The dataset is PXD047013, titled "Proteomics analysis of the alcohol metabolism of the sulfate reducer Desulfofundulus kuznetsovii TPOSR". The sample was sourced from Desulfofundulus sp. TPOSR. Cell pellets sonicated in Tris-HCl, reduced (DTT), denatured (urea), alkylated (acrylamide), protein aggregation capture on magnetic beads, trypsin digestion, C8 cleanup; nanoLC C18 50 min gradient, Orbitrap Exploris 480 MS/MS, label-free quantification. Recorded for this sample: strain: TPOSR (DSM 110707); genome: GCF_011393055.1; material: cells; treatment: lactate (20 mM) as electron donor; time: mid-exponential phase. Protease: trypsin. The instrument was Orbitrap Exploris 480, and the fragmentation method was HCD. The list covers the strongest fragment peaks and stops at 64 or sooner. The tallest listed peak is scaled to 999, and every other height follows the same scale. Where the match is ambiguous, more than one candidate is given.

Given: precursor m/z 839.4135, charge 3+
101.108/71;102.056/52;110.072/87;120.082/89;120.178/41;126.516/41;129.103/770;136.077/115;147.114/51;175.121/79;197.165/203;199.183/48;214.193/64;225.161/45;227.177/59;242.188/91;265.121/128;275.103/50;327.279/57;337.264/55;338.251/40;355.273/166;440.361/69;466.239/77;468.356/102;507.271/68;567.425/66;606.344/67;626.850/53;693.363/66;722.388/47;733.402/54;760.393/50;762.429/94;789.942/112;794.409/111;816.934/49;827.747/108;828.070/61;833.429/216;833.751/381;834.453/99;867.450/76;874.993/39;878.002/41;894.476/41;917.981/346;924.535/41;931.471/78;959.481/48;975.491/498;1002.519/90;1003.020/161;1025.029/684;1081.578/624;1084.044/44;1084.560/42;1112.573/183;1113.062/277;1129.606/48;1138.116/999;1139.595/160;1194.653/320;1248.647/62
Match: EYGYSEIRTPIFEHTELFER (prob. 90%)
Calculated mass: 2515.2020 Da | Precursor mass error: +6.6 ppm | Share of listed intensity explained: 16% | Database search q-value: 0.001 | Source protein: Histidine--tRNA ligase (hisS, A0A1M6IEE6) | Protein positions: 33-52 | Precursor neutral mass: 2515.219 Da | Order taken from the database: E1-Y2, S5-E6, I7-E13, E16-E19
Marked peaks:
* 175.121 = y1
* 693.363 = y5
* 794.409 = y6
* 931.471 = y7
* 466.239 = y7 2+
* 894.476 = y14 2+
* 1002.519 = y16 2+
* 1084.044 = y17 2+
* 1112.573 = y18 2+
* 275.103 = b2-H2O
* 102.056 = a1
* 265.121 = a2
* 110.072 = imm. H
* 120.082 = imm. F
* 136.077 = imm. Y
* 1003.020 = y16 2+ M+1
Probable co-eluting peptide: KIIIVDTTLRDGEQTAGVVFANR, 3+, precursor 839.47. Ions: b2 242.188, b3 355.273, b4 468.356, y4 507.271, b5 567.425, y5 606.344, y7 762.429, y12 1248.647